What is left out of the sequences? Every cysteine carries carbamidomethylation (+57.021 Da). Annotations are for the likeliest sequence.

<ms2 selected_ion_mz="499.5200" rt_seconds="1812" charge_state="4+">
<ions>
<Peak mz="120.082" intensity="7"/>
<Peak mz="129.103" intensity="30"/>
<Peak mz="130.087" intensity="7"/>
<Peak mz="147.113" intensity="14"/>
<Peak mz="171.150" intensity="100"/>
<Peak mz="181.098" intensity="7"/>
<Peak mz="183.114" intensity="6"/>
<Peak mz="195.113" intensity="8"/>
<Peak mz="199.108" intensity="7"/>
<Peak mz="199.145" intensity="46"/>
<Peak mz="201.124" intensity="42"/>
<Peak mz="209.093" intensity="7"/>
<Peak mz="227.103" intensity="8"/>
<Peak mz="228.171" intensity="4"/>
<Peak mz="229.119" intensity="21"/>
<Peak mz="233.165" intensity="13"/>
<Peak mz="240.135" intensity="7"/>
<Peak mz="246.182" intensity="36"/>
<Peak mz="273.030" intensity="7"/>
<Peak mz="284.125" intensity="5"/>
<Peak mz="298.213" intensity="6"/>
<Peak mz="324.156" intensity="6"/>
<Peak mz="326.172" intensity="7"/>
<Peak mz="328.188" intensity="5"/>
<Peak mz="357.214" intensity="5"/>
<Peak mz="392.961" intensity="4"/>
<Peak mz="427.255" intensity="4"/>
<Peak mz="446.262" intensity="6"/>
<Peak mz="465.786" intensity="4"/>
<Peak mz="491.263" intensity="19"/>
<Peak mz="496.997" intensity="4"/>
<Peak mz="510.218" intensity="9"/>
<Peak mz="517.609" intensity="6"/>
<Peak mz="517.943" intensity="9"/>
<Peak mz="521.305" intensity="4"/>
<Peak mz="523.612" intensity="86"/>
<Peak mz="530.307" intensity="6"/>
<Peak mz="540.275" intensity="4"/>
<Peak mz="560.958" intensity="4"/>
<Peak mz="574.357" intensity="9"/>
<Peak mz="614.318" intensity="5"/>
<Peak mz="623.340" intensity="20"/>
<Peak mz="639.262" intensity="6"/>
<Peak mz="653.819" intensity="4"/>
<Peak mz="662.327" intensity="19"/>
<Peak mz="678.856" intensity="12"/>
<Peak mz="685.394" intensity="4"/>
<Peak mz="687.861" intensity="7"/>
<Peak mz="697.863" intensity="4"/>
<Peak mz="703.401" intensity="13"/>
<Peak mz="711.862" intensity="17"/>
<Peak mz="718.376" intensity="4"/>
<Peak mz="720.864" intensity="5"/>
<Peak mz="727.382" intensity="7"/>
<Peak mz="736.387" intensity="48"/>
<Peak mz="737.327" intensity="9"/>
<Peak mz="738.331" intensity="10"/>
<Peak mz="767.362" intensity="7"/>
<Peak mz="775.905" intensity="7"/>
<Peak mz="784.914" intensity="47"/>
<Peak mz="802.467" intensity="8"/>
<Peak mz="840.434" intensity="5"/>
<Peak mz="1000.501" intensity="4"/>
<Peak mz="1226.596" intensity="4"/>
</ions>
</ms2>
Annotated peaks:
| m/z | ion |
|---|---|
| 129.103 | y1-H2O |
| 130.087 | y1-NH3 |
| 147.113 | y1 |
| 171.150 | a2 |
| 195.113 | internal PP |
| 199.108 | internal EP-CO |
| 199.145 | b2 |
| 201.124 | internal VE-CO |
| 209.093 | internal EP-H2O |
| 227.103 | internal EP |
| 228.171 | y2-H2O |
| 229.119 | internal VE |
| 246.182 | y2 |
| 284.125 | internal PEG |
| 298.213 | b3 |
| 324.156 | internal EPP |
| 326.172 | internal VEP |
| 328.188 | internal VVE |
| 357.214 | y3-H2O |
| 427.255 | b4 |
| 446.262 | y4 |
| 465.786 | y8++ |
| 491.263 | y13+++ |
| 510.218 | internal PPEGE |
| 521.305 | y9-H2O++ |
| 523.612 | y14+++ |
| 530.307 | y9++ |
| 574.357 | y5 |
| 623.340 | y11++ |
| 639.262 | internal PPEGEE |
| 678.856 | y12-H2O++ |
| 685.394 | y6-H2O |
| 687.861 | y12++ |
| 703.401 | y6 |
| 727.382 | y13-H2O++ |
| 736.387 | y13++ |
| 775.905 | y14-H2O++ |
| 784.914 | y14++ |
| 802.467 | y7 |
| 840.434 | y15-H2O++ |
Best candidate: VVVEPPEGEEKVEKAEVK
Est. probability: 90%
Calculated monoisotopic mass: 1994.0572 Da
Mass error: -3.1 ppm
Protein: Chromodomain-helicase-DNA-binding protein 4 (CHD4, Q14839)
Protein positions: 1607-1624
Precursor neutral mass: 1994.051 Da
Order not shown by the fragments: G8-E9, A15-E16

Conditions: Organism(s): Homo sapiens. The proteins underwent trypsin digestion. Peptides were fragmented with HCD.